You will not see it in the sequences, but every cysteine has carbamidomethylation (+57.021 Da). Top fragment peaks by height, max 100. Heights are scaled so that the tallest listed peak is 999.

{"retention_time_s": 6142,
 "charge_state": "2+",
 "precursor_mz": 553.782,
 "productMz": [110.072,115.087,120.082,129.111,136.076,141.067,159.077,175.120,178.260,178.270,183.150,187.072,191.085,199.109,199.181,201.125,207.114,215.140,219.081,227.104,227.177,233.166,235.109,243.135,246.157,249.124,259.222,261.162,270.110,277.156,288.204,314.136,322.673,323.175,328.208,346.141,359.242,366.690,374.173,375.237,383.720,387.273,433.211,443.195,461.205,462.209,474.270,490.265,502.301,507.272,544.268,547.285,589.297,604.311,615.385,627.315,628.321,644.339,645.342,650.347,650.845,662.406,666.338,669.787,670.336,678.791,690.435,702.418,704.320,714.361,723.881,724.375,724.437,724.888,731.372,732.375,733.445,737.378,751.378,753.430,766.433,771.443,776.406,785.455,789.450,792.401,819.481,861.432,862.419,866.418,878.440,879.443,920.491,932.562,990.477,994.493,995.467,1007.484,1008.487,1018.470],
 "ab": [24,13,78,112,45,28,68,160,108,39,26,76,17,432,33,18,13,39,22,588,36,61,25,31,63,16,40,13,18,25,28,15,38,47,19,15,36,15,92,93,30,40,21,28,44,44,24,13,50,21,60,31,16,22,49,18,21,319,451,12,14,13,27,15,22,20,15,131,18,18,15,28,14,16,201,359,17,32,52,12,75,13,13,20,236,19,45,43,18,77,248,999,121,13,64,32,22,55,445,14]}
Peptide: GEMSSLDVLR
Estimated probability: 90%
PTMs: none
Molecular formula: C45H79N13O17S
Intensity explained: 13%
Source protein: GTP pyrophosphokinase rsh (relA, Q2KAE8)
Position in protein: 533-542
Residues whose order the peaks leave open: G1-E2
Labelled peaks: y7 = 789.450; y1 = 175.120; y6 = 702.418; y8 = 920.491; b2 = 187.072; a2 = 159.077; y4 = 502.301; y5 = 615.385; y3 = 387.273; y2 = 288.204; y7-H2O = 771.443
Probably co-isolated: LEEAGTWFR/2 at m/z 554.78, with b2 = 243.135; y5 = 666.338; y6 = 737.378; y7 = 866.418; y8 = 995.467

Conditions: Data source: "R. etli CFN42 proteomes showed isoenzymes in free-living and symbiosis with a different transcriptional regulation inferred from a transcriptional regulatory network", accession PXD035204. Biological source: Rhizobium etli CFN 42. Sample details: strain: CFN42; material: bacteroids from root nodules; setting: symbiosis with Phaseolus vulgaris; time: 18 days post-inoculation. The enzyme used for digestion was trypsin. The fragmentation method was HCD, and the measurements were made on LTQ.